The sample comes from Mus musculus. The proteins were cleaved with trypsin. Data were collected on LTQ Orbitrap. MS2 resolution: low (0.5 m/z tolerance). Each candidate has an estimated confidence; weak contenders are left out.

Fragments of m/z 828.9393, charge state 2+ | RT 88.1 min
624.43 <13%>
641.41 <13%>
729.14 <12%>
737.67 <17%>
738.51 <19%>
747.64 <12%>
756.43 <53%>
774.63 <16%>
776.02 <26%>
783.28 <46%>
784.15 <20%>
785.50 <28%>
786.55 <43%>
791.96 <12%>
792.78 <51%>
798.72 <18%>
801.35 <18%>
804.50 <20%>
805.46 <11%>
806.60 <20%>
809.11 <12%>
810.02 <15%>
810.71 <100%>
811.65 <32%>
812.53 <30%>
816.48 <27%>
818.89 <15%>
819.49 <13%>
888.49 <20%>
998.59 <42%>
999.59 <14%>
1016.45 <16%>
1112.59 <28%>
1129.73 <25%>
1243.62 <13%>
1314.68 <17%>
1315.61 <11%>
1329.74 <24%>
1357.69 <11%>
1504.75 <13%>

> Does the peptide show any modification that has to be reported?
Reportable modification: yes; carbamidomethylation on C9 and a heavy SILAC label on K14.

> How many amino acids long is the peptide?
It contains 14 residues.

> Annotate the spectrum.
{"801.35": "y6", "888.49": "y7", "1329.74": "y11", "1357.69": "b12", "1504.75": "b13", "998.59": "b9-H2O", "624.43": "b6-NH3 or y5-NH3", "641.41": "b6 or y5", "1016.45": "y8 or b9", "1112.59": "b10-NH3 or y9-NH3", "1129.73": "y9 or b10", "999.59": "b9-H2O isotope"}

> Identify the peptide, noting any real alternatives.
1) NNVSLLQSC(+57.02)IDLFK(+6.02) [99%]

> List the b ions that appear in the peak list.
b12 and b13.

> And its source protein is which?
Sorting nexin-5 (Snx5, Q9D8U8), residues 389 to 402.

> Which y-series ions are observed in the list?
y6, y7 and y11.

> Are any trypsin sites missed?
The peptide contains none.